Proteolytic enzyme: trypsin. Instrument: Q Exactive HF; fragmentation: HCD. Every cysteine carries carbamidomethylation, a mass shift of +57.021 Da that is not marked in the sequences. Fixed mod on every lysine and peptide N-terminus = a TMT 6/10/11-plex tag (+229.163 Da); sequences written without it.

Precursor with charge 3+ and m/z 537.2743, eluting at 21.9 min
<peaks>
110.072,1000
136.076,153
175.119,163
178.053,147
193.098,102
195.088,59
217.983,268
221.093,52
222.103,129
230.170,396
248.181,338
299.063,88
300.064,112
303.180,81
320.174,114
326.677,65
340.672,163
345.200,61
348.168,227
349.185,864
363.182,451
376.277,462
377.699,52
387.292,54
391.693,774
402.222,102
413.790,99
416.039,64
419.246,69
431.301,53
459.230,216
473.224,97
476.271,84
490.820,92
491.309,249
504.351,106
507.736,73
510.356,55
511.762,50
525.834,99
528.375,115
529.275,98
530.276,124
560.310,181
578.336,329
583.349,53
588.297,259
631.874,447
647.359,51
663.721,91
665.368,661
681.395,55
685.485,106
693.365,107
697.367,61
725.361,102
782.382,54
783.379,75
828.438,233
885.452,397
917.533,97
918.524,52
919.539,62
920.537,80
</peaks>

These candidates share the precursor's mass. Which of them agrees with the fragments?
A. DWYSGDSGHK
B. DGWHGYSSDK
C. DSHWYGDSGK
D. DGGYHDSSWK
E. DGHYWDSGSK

B

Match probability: 99%
Fragment assignments:
110.072	Imm-H
391.693	b5++
665.368	y4
376.277	y1
363.182	b4++
885.452	y6
230.170	tag ion
578.336	y3
588.297	b3
491.309	y2
828.438	y5
560.310	a3
136.076	Imm-Y
193.098	internal-GY-CO
402.222	b2
725.361	b4
473.224	b6++
507.736	b7-H2O++
345.200	b1
697.367	a4
195.088	internal-HG
782.382	b5
221.093	internal-GY
647.359	y4-H2O
511.762	y7++